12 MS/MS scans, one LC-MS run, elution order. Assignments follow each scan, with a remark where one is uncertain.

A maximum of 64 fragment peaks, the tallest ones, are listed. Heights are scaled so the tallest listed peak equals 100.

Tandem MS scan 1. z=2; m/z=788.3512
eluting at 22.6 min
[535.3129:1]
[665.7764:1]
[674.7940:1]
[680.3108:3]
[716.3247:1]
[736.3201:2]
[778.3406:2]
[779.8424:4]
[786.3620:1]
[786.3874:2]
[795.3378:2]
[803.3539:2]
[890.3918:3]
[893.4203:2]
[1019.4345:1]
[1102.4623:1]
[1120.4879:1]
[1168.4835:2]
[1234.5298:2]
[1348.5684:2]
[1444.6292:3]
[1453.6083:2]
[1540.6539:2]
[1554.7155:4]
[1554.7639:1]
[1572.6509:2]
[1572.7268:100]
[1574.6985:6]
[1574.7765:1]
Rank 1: NLNNTESSYNYEK (confidence 90%)
Monoisotopic mass: 1574.6849 Da
Order not shown by the fragments: N1-L2, Y9-K13
Matched peaks: y5 (716.3247), y6 (803.3539), y7 (890.3918), y8 (1019.4345), y9 (1120.4879), y10 (1234.5298), y11 (1348.5684), y11 2+ (674.7940), y9-H2O (1102.4623), y11-H2O 2+ (665.7764), y12-NH3 (1444.6292), p-NH3 2+ (779.8424)

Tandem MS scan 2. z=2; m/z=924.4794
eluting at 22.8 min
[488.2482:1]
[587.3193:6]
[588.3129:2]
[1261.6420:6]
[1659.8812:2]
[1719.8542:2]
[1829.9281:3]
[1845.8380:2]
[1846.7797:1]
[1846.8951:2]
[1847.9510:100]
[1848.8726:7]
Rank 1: STGNKVPGLYGPTADDKK (confidence 60%) / something else (confidence 40%)
Matched peaks: y12 (1261.6420), y16 (1659.8812), b5 (488.2482), b6 (587.3193), p (1847.9510)

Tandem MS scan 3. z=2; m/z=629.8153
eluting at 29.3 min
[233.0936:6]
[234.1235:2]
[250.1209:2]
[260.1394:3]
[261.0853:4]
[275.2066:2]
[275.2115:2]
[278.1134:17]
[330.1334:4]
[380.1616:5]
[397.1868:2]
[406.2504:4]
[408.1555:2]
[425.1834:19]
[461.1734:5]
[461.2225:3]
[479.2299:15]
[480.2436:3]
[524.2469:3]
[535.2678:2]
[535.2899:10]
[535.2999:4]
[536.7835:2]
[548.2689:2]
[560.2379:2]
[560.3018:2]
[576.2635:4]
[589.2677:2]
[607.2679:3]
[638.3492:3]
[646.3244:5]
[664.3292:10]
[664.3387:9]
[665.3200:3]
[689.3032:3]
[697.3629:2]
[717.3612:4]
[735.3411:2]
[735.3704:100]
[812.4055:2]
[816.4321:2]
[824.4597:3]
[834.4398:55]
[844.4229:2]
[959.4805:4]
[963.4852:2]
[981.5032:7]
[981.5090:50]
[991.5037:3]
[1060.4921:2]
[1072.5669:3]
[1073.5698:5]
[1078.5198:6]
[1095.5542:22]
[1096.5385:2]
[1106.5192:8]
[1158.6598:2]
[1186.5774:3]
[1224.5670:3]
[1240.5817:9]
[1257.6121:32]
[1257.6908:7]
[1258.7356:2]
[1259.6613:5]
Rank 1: YNFVAEEMKK (confidence 99%)
Monoisotopic mass: 1257.6064 Da
Order not shown by the fragments: none
Matched peaks: y2 (275.2066), y3 (406.2504), y4 (535.2899), y5 (664.3292), y6 (735.3704), y7 (834.4398), y8 (981.5090), y9 (1095.5542), y9 2+ (548.2689), b2 (278.1134), b3 (425.1834), b4 (524.2469), y5-H2O (646.3244), y6-H2O (717.3612), y7-H2O (816.4321), y8-H2O (963.4852), y9-NH3 (1078.5198), b2-NH3 (261.0853), b3-NH3 (408.1555), a2 (250.1209), a3 (397.1868), internal AEEM (461.1734)

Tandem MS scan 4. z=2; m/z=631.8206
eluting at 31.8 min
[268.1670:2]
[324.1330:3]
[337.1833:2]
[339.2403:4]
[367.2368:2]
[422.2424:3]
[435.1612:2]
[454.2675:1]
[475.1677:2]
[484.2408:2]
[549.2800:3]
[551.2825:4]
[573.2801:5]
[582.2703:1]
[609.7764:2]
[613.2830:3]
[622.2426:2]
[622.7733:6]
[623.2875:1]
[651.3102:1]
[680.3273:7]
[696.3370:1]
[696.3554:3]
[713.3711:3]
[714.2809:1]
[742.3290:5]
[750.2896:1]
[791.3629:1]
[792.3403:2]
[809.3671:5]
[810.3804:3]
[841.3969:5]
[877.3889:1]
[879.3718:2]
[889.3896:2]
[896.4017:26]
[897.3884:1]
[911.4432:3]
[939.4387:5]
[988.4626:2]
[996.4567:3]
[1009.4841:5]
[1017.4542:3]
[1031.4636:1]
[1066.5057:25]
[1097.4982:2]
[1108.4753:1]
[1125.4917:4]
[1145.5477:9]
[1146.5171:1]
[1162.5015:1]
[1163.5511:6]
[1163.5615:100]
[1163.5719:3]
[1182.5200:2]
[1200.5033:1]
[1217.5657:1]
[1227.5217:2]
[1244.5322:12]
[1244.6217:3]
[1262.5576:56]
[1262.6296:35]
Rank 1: VPGISEEEFQK (confidence 99%)
Monoisotopic mass: 1261.6190 Da
Order not shown by the fragments: Q10-K11
Matched peaks: y3 (422.2424), y4 (551.2825), y5 (680.3273), y6 (809.3671), y7 (896.4017), y8 (1009.4841), y9 (1066.5057), y10 (1163.5615), b4 (367.2368), b5 (454.2675), b8 (841.3969), b9 (988.4626), y6-H2O (791.3629), y6-NH3 (792.3403), y7-NH3 (879.3718), y10-H2O (1145.5477), y10-H2O 2+ (573.2801), a4 (339.2403), p (1262.6296), internal PGI (268.1670), internal SEEE (475.1677), internal PGISE (484.2408), internal PGISEE (613.2830)

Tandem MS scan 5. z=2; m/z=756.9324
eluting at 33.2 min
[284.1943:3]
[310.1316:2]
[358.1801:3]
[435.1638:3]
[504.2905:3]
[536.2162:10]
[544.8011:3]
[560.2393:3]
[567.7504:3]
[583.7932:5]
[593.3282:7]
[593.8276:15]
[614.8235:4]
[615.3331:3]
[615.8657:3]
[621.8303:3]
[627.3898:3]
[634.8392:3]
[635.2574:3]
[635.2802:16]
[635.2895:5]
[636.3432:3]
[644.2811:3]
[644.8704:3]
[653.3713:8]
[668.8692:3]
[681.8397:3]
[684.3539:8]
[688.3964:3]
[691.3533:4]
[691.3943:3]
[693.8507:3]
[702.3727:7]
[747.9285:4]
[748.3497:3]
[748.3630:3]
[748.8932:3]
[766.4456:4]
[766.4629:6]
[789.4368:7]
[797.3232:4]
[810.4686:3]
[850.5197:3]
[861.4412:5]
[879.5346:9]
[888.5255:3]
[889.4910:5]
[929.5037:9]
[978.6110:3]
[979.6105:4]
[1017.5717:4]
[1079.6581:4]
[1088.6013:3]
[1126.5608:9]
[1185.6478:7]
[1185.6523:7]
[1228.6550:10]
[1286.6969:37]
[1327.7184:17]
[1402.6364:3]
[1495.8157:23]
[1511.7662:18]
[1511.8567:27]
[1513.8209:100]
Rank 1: LITPAEVTAIKGDGK (confidence 99%)
Monoisotopic mass: 1511.8559 Da
Order not shown by the fragments: A9-K15
Matched peaks: y7 (688.3964), y8 (789.4368), y9 (888.5255), y10 (1017.5717), y11 (1088.6013), y11 2+ (544.8011), y12 (1185.6478), y12 2+ (593.3282), y13 (1286.6969), y13-H2O 2+ (634.8392), y14-H2O 2+ (691.3943), p-H2O 2+ (747.9285)
Probable second peptide in the scan: ALVGELNINESKPK [z=2] - b8 (810.4686), y8 (929.5037), y11 (1228.6550), y12 (1327.7184)

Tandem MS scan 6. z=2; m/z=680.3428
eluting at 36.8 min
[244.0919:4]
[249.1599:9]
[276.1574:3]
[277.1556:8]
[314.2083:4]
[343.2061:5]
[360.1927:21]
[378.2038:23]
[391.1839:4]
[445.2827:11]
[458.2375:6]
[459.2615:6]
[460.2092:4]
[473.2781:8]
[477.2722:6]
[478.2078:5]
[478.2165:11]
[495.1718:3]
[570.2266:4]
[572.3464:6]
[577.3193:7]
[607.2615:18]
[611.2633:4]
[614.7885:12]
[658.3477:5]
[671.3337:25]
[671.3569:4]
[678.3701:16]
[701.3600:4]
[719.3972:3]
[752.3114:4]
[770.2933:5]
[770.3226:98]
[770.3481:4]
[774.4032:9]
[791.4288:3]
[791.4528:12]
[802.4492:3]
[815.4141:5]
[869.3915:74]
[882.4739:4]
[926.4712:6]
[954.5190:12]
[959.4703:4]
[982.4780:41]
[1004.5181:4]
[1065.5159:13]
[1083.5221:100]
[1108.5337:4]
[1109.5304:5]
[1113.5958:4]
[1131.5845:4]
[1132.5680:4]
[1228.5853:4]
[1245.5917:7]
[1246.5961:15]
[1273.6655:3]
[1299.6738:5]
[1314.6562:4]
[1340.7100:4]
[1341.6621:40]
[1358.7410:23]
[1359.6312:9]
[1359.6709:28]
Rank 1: LYTLVYESDEK (confidence 99%)
Monoisotopic mass: 1358.6606 Da
Order not shown by the fragments: E10-K11
Matched peaks: y2 (276.1574), y3 (391.1839), y4 (478.2165), y5 (607.2615), y6 (770.3226), y7 (869.3915), y8 (982.4780), y9 (1083.5221), y10 (1246.5961), b2 (277.1556), b3 (378.2038), y4-H2O (460.2092), y6-H2O (752.3114), y9-H2O (1065.5159), y10-H2O (1228.5853), y10-H2O 2+ (614.7885), b3-H2O (360.1927), b4-H2O (473.2781), b5-H2O (572.3464), a2 (249.1599), p-H2O 2+ (671.3337), p (1359.6709), internal TLV (314.2083), internal YTLV (477.2722), internal YESD (495.1718)
Probable second peptide in the scan: AGDYYLTITESK [z=2] - b3 (244.0919), y5 (577.3193), y6 (678.3701), y7 (791.4528), y8 (954.5190)

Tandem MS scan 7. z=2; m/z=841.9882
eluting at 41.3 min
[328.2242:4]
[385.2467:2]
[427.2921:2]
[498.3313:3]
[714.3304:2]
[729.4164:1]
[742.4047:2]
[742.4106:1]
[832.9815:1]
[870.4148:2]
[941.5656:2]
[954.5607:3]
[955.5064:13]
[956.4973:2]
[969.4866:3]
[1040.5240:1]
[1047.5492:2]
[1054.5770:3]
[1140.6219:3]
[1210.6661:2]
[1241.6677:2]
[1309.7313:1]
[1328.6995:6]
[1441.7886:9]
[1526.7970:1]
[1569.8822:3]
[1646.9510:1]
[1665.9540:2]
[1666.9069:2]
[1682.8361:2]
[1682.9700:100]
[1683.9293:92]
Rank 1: IKLSTGELVSHFVPR (confidence 90%)
Monoisotopic mass: 1681.9515 Da
Order not shown by the fragments: G6-E7, L8-V9, S10-R15
Matched peaks: y6 (742.4047), y8 (954.5607), y10 (1140.6219), y11 (1241.6677), y12 (1328.6995), y13 (1441.7886), y14 (1569.8822), b7 (729.4164), b9 (941.5656), p-H2O 2+ (832.9815), p (1682.9700)

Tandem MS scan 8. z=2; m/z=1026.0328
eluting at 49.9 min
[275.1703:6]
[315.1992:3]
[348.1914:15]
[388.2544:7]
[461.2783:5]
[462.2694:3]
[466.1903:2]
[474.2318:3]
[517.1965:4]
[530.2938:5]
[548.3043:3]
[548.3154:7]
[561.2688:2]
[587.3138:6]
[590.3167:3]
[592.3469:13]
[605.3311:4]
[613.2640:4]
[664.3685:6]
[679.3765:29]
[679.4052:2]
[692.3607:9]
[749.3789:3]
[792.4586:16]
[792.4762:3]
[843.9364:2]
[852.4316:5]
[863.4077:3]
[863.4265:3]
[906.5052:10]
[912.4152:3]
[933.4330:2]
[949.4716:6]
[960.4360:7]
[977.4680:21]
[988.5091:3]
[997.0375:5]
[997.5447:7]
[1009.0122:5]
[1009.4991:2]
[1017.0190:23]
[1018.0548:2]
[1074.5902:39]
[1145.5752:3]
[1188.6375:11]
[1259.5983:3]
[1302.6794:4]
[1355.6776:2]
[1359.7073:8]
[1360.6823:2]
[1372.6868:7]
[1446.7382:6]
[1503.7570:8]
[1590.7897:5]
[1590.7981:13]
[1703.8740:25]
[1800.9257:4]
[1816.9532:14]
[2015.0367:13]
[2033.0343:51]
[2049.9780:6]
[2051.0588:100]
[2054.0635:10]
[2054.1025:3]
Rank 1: SFILSGSGNNPANLSGFIGAK (confidence 99%)
Monoisotopic mass: 2050.0484 Da
Order not shown by the fragments: S1-F2, P11-A12, G16-F17, G19-K21
Matched peaks: y3 (275.1703), y4 (388.2544), y6 (592.3469), y7 (679.3765), y8 (792.4586), y9 (906.5052), y11 (1074.5902), y12 (1188.6375), y13 (1302.6794), y14 (1359.7073), y15 (1446.7382), y16 (1503.7570), y17 (1590.7897), y18 (1703.8740), y18 2+ (852.4316), y19 (1816.9532), b3 (348.1914), b4 (461.2783), b5 (548.3043), b6 (605.3311), b7 (692.3607), b8 (749.3789), b9 (863.4265), b10 (977.4680), b13 (1259.5983), b14 (1372.6868), y18-NH3 2+ (843.9364), b5-H2O (530.2938), b6-H2O (587.3138), b10-NH3 (960.4360), a7 (664.3685), a10 (949.4716), p-H2O 2+ (1017.0190), p (2051.0588)

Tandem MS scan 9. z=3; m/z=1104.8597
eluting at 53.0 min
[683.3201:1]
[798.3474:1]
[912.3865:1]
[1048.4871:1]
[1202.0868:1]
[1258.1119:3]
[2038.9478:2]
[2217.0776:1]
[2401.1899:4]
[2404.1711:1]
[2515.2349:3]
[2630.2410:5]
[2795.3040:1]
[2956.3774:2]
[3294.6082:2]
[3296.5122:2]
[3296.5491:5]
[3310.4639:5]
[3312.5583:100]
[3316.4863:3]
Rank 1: GLWYYDNPSGTINGGTWRPFEPTAC[Carbamidomethyl]SIPR (confidence 60%) / something else (confidence 40%)
Matched peaks: y20 (2217.0776), y22 (2401.1899), y23 (2515.2349), y23 2+ (1258.1119), y24 (2630.2410), y26 (2956.3774), b5 (683.3201), b6 (798.3474), b7 (912.3865), b18 (2038.9478), p (3312.5583)

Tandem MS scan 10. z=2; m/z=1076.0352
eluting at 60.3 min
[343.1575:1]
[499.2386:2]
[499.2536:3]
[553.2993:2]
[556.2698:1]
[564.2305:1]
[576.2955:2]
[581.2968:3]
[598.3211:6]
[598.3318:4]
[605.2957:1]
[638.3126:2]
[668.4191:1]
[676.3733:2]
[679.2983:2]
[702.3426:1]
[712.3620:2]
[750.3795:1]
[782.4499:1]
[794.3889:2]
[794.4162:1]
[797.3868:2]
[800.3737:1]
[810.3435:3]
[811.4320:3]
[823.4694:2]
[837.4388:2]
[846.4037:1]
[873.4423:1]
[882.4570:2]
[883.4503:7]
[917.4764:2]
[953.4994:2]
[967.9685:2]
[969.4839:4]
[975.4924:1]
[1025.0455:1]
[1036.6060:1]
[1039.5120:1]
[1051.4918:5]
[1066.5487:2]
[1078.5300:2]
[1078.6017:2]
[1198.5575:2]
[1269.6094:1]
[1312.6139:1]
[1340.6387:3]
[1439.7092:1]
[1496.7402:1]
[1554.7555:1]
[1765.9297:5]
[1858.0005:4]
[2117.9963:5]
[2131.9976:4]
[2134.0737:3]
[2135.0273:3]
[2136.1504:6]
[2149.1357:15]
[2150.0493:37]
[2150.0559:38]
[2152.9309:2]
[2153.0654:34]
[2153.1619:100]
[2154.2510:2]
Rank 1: VDLGNVGGVAAFQLMSDSGWK (confidence 90%)
Monoisotopic mass: 2150.0466 Da
Order not shown by the fragments: V1-N5, Q13-L14, S16-K21
Matched peaks: y6 (679.2983), y7 (810.3435), y9 (1051.4918), y10 (1198.5575), y11 (1269.6094), y12 (1340.6387), y13 (1439.7092), y14 (1496.7402), b5 (499.2536), b6 (598.3211), b8 (712.3620), b9 (811.4320), b10 (882.4570), b11 (953.4994), b6-NH3 (581.2968), b7-NH3 (638.3126), b9-NH3 (794.4162)

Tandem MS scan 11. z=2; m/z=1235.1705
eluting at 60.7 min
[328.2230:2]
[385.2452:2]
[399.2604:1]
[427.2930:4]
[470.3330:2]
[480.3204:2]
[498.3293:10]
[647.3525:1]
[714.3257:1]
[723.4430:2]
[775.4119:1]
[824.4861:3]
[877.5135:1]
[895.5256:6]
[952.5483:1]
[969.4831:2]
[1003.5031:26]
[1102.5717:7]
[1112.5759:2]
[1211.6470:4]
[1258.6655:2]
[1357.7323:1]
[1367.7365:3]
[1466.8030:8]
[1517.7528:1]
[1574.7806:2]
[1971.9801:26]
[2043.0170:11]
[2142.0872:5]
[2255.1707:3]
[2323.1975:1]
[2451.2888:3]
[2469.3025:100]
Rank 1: TLIVAPQTAGC[Carbamidomethyl]VGVVPMQC[Carbamidomethyl]LQVK (confidence 90%)
Monoisotopic mass: 2468.2953 Da
Order not shown by the fragments: T1-L2, P6-Q7, G13-V14, P16-M17, C19-V22
Matched peaks: y5 (647.3525), y6 (775.4119), y8 (1003.5031), y9 (1102.5717), y11 (1258.6655), y12 (1357.7323), y13 (1517.7528), y14 (1574.7806), y18 (1971.9801), y19 (2043.0170), y20 (2142.0872), y21 (2255.1707), b3 (328.2230), b4 (427.2930), b5 (498.3293), b7 (723.4430), b8 (824.4861), b9 (895.5256), b10 (952.5483), b11 (1112.5759), b12 (1211.6470), b14 (1367.7365), b15 (1466.8030), b22 (2323.1975), b5-H2O (480.3204), b9-H2O (877.5135), a5 (470.3330), p (2469.3025)

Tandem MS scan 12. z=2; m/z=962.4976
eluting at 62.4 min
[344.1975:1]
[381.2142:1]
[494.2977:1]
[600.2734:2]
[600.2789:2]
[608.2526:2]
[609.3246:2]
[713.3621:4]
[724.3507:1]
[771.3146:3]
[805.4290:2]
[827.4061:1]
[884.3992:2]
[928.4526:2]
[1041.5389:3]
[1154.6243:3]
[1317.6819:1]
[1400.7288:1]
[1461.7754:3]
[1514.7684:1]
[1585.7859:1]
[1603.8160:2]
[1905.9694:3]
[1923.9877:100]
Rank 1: LSDFHINFILDDISFK (confidence 90%)
Monoisotopic mass: 1922.9778 Da
Order not shown by the fragments: L1-F4, F8-L10, S14-K16
Matched peaks: y3 (381.2142), y4 (494.2977), y5 (609.3246), y6 (724.3507), y12 (1461.7754), b5 (600.2789), b6 (713.3621), b7 (827.4061), p (1923.9877)

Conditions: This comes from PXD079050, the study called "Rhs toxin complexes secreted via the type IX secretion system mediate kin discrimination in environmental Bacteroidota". The sample comes from Chryseobacterium nematophagum. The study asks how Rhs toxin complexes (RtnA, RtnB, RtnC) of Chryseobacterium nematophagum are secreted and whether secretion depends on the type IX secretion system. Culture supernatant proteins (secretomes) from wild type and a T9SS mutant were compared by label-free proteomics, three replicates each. Experimental condition: material: culture supernatant (secreted proteins); genotype: wild type; time: overnight culture; extract: TCA precipitation. Digested with trypsin. Data were collected on timsTOF HT.